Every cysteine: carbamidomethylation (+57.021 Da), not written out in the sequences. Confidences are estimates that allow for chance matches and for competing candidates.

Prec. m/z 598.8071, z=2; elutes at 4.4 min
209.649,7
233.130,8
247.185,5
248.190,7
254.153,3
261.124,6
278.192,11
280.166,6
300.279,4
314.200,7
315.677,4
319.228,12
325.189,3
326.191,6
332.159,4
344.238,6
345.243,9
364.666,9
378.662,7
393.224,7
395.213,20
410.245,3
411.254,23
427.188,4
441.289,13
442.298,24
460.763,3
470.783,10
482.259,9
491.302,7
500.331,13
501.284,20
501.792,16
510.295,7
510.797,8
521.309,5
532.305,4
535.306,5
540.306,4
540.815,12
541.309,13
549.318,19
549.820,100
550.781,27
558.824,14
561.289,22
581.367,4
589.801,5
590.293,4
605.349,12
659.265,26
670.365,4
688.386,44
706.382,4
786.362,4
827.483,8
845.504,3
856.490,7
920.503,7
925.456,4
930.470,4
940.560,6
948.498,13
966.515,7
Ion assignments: internal PY-CO at 233.130 | b3-H2O at 254.153 | internal PY at 261.124 | y2 at 314.200 | b8-H3PO4++ at 393.224 | y3 at 411.254 | y8-H3PO4++ at 470.783 | b5 at 491.302 | y9-H3PO4++ at 521.309 | parent-H3PO4++ at 549.820 | y9-H2O++ at 561.289 | parent-H2O++ at 589.801 | parent-NH3++ at 590.293 | b6 at 605.349 | b7-H3PO4 at 688.386 | b7 at 786.362 | y7-H3PO4 at 827.483 | y7 at 925.456 | y8-H3PO4 at 940.560 | b9-H3PO4 at 948.498
Assignment: GTLGR[Label:13C(6)]NT[Phospho]PYK[Label:2H(4)]
Match confidence: 0.99
Modified residues: a heavy SILAC label on R5, phosphorylation on T7 and a SILAC label on K10; Elemental formula: C42[13C]6H76[2H]4N15O18P; Calculated monoisotopic mass: 1195.5996 Da; Error: +0.1 ppm; Explained intensity: 42%; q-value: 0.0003; Protein match: Abl interactor 1 (ABI1, Q8IZP0)

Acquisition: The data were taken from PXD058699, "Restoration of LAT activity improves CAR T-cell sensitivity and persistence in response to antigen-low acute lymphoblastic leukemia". Sampled organism(s): Homo sapiens. Recorded for this sample: strain: Jurkat (CD22BBz CAR clone) co-incubated with NALM6; material: cells; time: 15 min co-incubation; extract: phosphopeptides (TiO2 and Fe-NTA enrichment); fraction: high pH fraction 5. The digesting enzyme was trypsin. Tandem mass spectra were obtained on Q Exactive HF-X by means of HCD fragmentation.